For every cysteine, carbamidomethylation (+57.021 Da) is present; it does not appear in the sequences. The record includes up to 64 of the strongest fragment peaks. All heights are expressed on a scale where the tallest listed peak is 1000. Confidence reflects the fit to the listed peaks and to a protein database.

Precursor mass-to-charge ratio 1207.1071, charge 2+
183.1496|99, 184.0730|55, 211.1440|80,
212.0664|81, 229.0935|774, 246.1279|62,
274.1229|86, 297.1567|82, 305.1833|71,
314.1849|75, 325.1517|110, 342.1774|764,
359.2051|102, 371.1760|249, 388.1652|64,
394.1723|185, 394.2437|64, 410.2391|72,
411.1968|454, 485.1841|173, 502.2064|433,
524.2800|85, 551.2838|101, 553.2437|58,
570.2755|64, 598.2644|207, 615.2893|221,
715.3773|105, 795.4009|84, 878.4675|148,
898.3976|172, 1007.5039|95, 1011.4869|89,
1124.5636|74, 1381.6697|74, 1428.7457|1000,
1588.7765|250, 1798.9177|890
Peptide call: NNLCLPICPPNIESMEILGTK, probable
PTMs: only the fixed ones
Monoisotopic mass: 2412.1851 Da
Precursor error: +6.0 ppm
Matched intensity: 77%
Bonds covered: 9 of 20
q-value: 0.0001
Measured neutral mass: 2412.200 Da
Residues the ladder does not order: P6-I7, P9-I12, S14-L18, G19-K21
Marked peaks: 305.1833 [y3 +GTK]; 878.4675 [y8]; 1007.5039 [y9 +E]; 1428.7457 [y13]; 1588.7765 [y14 +C]; 1798.9177 [y16 +PI]; 229.0935 [b2 +NN]; 342.1774 [b3 +L]; 502.2064 [b4 +C]; 615.2893 [b5 +L]; 212.0664 [b2-NH3]; 325.1517 [b3-NH3]; 485.1841 [b4-NH3]; 598.2644 [b5-NH3]; 314.1849 [a3]; 183.1496 [int. LP-CO]; 211.1440 [int. LP]; 246.1279 [int. LC-CO]; 274.1229 [int. LC]; 371.1760 [int. CLP]; 388.1652 [int. NLC]; 551.2838 [int. PPNIE]

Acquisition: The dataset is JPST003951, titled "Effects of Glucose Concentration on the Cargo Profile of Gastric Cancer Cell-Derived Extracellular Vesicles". The sample was obtained from Mus musculus. Sample details: strain: GAN-KP gastric cancer cells; material: extracellular vesicles from conditioned medium. Digestion of the proteins employed trypsin. Tandem mass spectra were obtained on Q Exactive.